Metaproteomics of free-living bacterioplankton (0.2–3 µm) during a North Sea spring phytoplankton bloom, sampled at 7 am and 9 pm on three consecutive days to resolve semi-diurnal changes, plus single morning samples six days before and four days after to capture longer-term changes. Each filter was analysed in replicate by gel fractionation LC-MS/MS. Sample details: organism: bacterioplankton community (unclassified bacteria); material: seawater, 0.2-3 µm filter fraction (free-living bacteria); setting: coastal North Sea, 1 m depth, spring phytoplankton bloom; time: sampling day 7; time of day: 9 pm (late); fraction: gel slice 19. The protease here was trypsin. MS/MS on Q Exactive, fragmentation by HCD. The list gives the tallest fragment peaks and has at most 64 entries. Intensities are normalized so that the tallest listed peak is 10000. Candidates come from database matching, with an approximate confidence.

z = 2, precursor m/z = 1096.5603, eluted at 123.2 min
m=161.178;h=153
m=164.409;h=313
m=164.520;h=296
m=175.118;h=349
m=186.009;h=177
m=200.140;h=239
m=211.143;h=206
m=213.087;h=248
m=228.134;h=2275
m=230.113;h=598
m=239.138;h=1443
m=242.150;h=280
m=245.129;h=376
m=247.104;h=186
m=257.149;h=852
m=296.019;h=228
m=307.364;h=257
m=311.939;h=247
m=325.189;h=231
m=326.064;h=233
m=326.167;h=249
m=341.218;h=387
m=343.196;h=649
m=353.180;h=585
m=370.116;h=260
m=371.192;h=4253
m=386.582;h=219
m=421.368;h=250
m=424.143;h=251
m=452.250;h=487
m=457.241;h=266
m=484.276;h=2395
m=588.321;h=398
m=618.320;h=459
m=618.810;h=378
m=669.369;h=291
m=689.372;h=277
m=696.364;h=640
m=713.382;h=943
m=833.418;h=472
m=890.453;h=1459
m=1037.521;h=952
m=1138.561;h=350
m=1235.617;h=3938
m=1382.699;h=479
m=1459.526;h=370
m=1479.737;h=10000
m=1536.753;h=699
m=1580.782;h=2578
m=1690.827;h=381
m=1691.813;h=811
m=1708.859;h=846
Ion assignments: 1479.74 (y14) | 371.19 (b3) | 1235.62 (y12) | 1580.78 (y15) | 484.28 (b4) | 228.13 (internal LN) | 890.45 (y9) | 239.14 (b2-H2O) | 1037.52 (y10) | 713.38 (b6) | 257.15 (b2) | 1691.81 (y16-NH3) | 343.20 (a3) | 230.11 (internal QT) | 353.18 (b3-H2O) | 833.42 (y8) | 588.32 (y5) | 341.22 (internal LNL) | 1690.83 (y16-H2O) | 245.13 (internal PF) | 1138.56 (y11) | 175.12 (y1) | 242.15 (internal LQ) | 689.37 (y6) | 457.24 (internal NLQT) | 200.14 (internal LN-CO)
Top hit: (+42.01)-TLNLQTPFPTFGGSTGGWLR
Reliability: 99%
Theoretical neutral mass: 2191.1062 Da; Precursor mass error: -0.1 ppm; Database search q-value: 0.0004